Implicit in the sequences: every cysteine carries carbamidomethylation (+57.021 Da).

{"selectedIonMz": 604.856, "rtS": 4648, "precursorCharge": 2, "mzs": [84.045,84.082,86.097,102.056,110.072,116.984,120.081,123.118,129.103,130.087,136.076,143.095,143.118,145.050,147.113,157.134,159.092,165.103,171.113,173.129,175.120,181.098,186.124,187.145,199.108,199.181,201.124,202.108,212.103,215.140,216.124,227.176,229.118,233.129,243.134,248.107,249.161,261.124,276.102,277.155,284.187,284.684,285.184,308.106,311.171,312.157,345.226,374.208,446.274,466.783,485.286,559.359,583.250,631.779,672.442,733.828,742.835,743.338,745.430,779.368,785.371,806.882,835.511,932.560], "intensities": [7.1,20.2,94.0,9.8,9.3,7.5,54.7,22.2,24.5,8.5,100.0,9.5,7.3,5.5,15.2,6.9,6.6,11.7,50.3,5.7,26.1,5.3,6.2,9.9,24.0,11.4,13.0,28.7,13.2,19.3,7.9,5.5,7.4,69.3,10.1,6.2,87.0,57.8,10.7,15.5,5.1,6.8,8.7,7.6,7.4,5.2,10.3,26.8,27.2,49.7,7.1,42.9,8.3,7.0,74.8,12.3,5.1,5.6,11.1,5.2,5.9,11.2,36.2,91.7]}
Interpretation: YLPYLITGLR - 0.99
PTMs: none | Formula: C59H93N13O14 | Backbone bonds with an ion: 7 of 9 | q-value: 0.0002 | Source protein: Inosine-5'-monophosphate dehydrogenase (Esi_0328_0011, D7FXH2) | Position in protein: 459-468 | Precursor neutral mass: 1207.697 Da
Annotation: 86.10 (imm. L/I) | 136.08 (imm. Y) | 143.12 (int(GL-28)) | 171.11 (int(GL)) | 175.12 (y1) | 187.15 (int(IT-28)) | 199.18 (int(LI-28)) | 215.14 (int(IT)) | 227.18 (int(LI)) | 233.13 (int(PY-28)) | 249.16 (a2) | 261.12 (int(PY)) | 277.16 (b2) | 345.23 (y3) | 374.21 (b3) | 446.27 (y4) | 466.78 (y8^2) | 559.36 (y5) | 672.44 (y6) | 745.43 (b6-18) | 835.51 (y7) | 932.56 (y8)

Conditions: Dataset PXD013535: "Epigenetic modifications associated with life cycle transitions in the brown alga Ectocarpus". The material is from Ectocarpus siliculosus. Sample conditions: strain: Ec32; material: histones from isolated nuclei; extract: acid-extracted histones, SDS-PAGE gel band, protease digest. The proteins were cleaved with trypsin. Mass spectrometer: Q Exactive HF-X. Fragmentation method: HCD.